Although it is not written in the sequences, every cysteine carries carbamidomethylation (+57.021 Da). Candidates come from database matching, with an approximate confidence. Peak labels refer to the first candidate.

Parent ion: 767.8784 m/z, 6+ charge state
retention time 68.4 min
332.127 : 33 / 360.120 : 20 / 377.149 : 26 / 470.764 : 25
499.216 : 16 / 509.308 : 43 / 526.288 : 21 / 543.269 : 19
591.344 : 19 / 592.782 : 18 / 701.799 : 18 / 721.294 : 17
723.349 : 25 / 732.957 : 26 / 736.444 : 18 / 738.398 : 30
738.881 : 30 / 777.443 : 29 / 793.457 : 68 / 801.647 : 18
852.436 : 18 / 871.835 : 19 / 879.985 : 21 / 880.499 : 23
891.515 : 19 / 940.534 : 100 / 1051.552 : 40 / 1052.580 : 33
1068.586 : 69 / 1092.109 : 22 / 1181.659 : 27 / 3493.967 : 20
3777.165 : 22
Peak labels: 332.127 -> internal MEA, 360.120 -> b3-NH3, 377.149 -> b3, 470.764 -> y8^2, 509.308 -> y4, 526.288 -> y9-NH3^2, 591.344 -> y10^2, 736.444 -> y6, 777.443 -> y14^2, 793.457 -> y7, 940.534 -> y8, 1051.552 -> y9-NH3, 1052.580 -> y28^3, 1068.586 -> y9, 1181.659 -> y10
Top candidate: DNFQETMEAMHIMGFSHEEILSMLKVVSSVLQFGNISFKK
How sure: 0.60
Precursor neutral mass: 4601.227 Da

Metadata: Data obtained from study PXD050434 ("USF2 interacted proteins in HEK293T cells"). Sampled organism(s): Homo sapiens. Sample details: strain: HEK293T; material: cells; genotype: overexpression of GFP-USF2; treatment: GFP-Trap pull-down (bait GFP-USF2); extract: GFP-Trap eluate. The sample was digested using trypsin. The mass spectrometer used was Orbitrap Exploris 240, with HCD as the fragmentation method.